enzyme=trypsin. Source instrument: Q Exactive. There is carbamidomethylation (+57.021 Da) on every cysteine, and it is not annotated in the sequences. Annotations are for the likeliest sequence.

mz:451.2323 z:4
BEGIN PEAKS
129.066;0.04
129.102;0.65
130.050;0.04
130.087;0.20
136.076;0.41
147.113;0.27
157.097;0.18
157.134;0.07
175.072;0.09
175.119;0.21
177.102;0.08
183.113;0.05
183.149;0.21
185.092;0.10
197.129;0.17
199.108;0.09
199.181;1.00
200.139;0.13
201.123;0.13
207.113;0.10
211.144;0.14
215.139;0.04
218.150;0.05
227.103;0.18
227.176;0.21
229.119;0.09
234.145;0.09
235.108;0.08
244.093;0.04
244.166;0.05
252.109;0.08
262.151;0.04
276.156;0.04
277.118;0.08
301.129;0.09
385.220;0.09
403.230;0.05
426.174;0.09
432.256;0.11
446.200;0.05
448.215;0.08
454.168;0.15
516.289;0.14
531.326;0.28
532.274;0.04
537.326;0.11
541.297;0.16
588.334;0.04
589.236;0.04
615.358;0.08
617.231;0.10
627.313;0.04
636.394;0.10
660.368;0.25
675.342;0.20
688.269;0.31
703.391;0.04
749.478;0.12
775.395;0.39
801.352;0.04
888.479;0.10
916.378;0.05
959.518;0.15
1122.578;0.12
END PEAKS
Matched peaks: y1-H2O+ 129.10, y1-NH3+ 130.09, imm. Y 136.08, y1+ 147.11, a2+ 199.18, b2+ 227.18, y2+ 276.16, EVR internal 385.22, y3+ 432.26, DSNH internal 454.17, y4+ 531.33, y5+ 660.37, y6+ 775.40, y7+ 888.48, y8+ 959.52, y9+ 1122.58
Suggested sequence: LIDSNHYALDEVREK
How sure: 99%
Monoisotopic mass: 1800.9006 Da
Error: -0.3 ppm
Explained intensity: 49%